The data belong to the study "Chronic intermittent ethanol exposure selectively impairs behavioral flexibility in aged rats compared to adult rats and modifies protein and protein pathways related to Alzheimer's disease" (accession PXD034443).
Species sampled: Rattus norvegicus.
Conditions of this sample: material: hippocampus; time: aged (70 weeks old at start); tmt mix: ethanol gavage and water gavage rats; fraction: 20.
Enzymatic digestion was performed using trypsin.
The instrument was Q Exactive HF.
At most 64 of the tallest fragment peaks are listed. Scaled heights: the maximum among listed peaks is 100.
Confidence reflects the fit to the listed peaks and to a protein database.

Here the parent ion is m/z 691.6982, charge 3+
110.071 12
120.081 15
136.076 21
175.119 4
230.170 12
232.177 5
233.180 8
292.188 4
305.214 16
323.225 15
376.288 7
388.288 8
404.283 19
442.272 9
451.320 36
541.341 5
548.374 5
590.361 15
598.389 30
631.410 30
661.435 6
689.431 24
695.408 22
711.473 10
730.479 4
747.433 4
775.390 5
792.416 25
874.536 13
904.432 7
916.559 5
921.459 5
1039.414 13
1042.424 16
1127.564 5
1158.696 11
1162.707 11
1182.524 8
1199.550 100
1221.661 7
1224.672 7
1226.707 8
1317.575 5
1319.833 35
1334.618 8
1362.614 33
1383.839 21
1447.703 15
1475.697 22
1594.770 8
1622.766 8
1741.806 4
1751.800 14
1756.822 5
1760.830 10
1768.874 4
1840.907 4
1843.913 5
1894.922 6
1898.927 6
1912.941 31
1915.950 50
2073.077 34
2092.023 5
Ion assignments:
* 451.320 = y1
* 598.389 = y2
* 711.473 = y3
* 874.536 = y4
* 792.416 = b4
* 921.459 = b5
* 1199.550 = b7
* 1362.614 = b8
* 1475.697 = b9
* 1622.766 = b10
* 775.390 = b4-NH3
* 904.432 = b5-NH3
* 1182.524 = b7-NH3
* 1334.618 = a8
* 1447.703 = a9
* 1594.770 = a10
* 2073.077 = precursor
* 120.081 = Imm-F
* 136.076 = Imm-Y
* 305.214 = tag ion
Top hit: (tmtpro)-TRDDEYDYLFK(tmtpro) (high)
Modifications: a TMTpro tag on the N-terminus and a TMTpro tag on K11
Molecular formula: C82[13C]14H143N17[15N]4O29
Calculated mass: 2072.0712 Da
Intensity explained: 45%
Neutral mass: 2072.073 Da
Specificity: one end was not made by the enzyme